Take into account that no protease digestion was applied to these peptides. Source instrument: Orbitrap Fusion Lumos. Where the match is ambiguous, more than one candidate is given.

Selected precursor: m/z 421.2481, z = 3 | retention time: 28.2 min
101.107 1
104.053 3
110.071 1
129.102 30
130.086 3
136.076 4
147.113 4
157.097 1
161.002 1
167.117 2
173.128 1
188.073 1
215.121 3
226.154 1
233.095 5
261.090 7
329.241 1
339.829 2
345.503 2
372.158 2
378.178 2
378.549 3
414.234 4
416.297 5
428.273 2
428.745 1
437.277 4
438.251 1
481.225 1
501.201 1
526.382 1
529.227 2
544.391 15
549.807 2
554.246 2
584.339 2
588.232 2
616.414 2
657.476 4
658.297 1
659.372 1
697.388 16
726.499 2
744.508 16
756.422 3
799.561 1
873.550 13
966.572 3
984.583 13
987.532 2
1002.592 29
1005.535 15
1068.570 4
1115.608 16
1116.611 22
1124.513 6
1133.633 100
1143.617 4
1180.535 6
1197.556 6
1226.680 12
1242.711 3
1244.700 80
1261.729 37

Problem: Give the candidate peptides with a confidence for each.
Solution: KMEESLKRLK
How sure: high

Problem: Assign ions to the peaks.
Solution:
- y9, 1133.633
- p, 1261.729
- y1-H2O, 129.102
- y8, 1002.592
- y9-NH3, 1116.611
- y6, 744.508
- y4, 544.391
- y8-H2O, 984.583
- y7, 873.550
- ME internal, 261.090
- ME-CO internal, 233.095
- y3, 416.297
- y5, 657.476
- y7^2+, 437.277
- y1, 147.113
- immonium M, 104.053
- y9^3+, 378.549
- y1-NH3, 130.086
- y7-H2O^2+, 428.273
- b9-NH3^2+, 549.807
- y6-H2O, 726.499
- b5-NH3, 588.232
- b3-NH3, 372.158
- b4-NH3, 501.201
- y4-H2O, 526.382
- y5^2+, 329.241
- a1, 101.107